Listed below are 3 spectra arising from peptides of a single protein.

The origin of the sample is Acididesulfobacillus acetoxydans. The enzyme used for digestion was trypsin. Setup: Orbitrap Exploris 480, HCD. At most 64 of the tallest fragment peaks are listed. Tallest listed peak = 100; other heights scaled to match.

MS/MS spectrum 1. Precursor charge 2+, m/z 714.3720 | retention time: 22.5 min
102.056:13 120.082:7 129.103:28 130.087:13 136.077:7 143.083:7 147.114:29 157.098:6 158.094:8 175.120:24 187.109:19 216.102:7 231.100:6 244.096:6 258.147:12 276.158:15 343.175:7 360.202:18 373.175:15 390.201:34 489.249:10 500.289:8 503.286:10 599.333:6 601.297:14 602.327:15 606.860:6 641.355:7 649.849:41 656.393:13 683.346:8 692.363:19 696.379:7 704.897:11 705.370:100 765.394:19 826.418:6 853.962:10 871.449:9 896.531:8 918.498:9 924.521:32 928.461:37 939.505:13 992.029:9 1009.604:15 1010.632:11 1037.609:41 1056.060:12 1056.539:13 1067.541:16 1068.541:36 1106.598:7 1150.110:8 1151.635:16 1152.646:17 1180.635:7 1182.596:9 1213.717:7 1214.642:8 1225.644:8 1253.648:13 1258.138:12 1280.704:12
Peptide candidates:
#1 ETIRYYLENAR | 99%
Matched peaks: {"175.120": "y(1)", "360.202": "y(3)", "489.249": "y(4)", "602.327": "y(5)", "765.394": "y(6)", "928.461": "y(7)", "599.333": "y(9)(2+)", "649.849": "y(10)(2+)", "231.100": "b(2)", "500.289": "b(4)", "826.418": "b(6)", "939.505": "b(7)", "1068.541": "b(8)", "1182.596": "b(9)", "1253.648": "b(10)", "158.094": "y(1)-17", "343.175": "y(3)-17", "1067.541": "y(8)-17", "1180.635": "y(9)-17", "1280.704": "y(10)-18", "102.056": "a(1)", "705.370": "p-18(2+)", "216.102": "internal-EN-28", "244.096": "internal-EN", "136.077": "immonium Y"}
Probably co-isolated: DVTERLPLINEK (2+, m/z 713.90): y(1) 147.114, y(2) 276.158, y(3) 390.201, y(4) 503.286, b(5) 601.297, b(8) 924.521, b(9) 1037.609

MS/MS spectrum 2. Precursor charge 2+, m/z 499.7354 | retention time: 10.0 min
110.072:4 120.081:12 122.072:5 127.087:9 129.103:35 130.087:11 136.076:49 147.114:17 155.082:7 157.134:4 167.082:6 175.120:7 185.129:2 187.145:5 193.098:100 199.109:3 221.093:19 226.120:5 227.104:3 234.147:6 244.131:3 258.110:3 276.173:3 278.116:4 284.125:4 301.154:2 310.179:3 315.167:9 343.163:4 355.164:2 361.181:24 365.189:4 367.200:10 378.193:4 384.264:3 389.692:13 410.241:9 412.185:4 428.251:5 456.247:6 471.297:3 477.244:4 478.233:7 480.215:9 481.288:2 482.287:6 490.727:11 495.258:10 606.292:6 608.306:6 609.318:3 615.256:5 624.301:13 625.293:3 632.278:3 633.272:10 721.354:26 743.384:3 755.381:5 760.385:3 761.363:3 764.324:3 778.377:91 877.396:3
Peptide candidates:
#1 GYGPEQGYK | 99%
Matched peaks: {"147.114": "y(1)", "310.179": "y(2)", "367.200": "y(3)", "495.258": "y(4)", "624.301": "y(5)", "721.354": "y(6)", "361.181": "y(6)(2+)", "778.377": "y(7)", "389.692": "y(7)(2+)", "221.093": "b(2)", "278.116": "b(3)", "129.103": "y(1)-18", "130.087": "y(1)-17", "478.233": "y(4)-17", "606.292": "y(5)-18", "193.098": "a(2)", "490.727": "p-18(2+)", "127.087": "internal-GP-28", "155.082": "internal-GP", "199.109": "internal-PE-28", "227.104": "internal-PE", "258.110": "internal-EQ", "284.125": "internal-GPE", "355.164": "internal-PEQ", "412.185": "internal-GPEQ", "136.076": "immonium Y"}

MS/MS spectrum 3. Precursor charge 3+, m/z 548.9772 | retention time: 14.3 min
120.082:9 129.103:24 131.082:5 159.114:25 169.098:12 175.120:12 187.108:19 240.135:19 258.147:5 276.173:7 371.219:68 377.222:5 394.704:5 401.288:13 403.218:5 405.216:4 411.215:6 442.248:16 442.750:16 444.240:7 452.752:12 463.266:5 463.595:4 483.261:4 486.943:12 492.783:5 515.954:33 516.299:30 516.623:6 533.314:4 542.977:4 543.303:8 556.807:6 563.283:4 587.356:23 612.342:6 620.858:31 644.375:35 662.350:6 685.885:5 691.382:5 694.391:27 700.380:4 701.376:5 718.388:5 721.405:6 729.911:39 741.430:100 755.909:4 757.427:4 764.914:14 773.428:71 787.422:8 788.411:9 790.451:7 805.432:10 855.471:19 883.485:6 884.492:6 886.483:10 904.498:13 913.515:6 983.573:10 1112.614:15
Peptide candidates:
#1 VSAFKEKNPGADIIR | 99%
Matched peaks: {"175.120": "y(1)", "401.288": "y(3)", "587.356": "y(5)", "644.375": "y(6)", "741.430": "y(7)", "371.219": "y(7)(2+)", "855.471": "y(8)", "983.573": "y(9)", "1112.614": "y(10)", "556.807": "y(10)(2+)", "620.858": "y(11)(2+)", "694.391": "y(12)(2+)", "463.266": "y(12)(3+)", "729.911": "y(13)(2+)", "486.943": "y(13)(3+)", "773.428": "y(14)(2+)", "515.954": "y(14)(3+)", "187.108": "b(2)", "258.147": "b(3)", "405.216": "b(4)", "533.314": "b(5)", "662.350": "b(6)", "790.451": "b(7)", "904.498": "b(8)", "452.752": "b(8)(2+)", "612.342": "y(11)-17(2+)", "685.885": "y(12)-17(2+)", "721.405": "y(13)-17(2+)", "764.914": "y(14)-17(2+)", "169.098": "b(2)-18", "240.135": "b(3)-18", "886.483": "b(8)-18", "444.240": "b(8)-17(2+)", "159.114": "a(2)", "377.222": "a(4)", "542.977": "p-18(3+)", "543.303": "p-17(3+)", "276.173": "internal-FK", "120.082": "immonium F"}

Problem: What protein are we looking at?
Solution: LL-diaminopimelate aminotransferase (dapL, A0A8S0WVK0).

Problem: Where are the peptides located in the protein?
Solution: VSAFKEKNPGADIIR (24-38), GYGPEQGYK (71-79), ETIRYYLENAR (316-326).

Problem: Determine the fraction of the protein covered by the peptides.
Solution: The protein has 410 residues and they cover 35 of them (9%).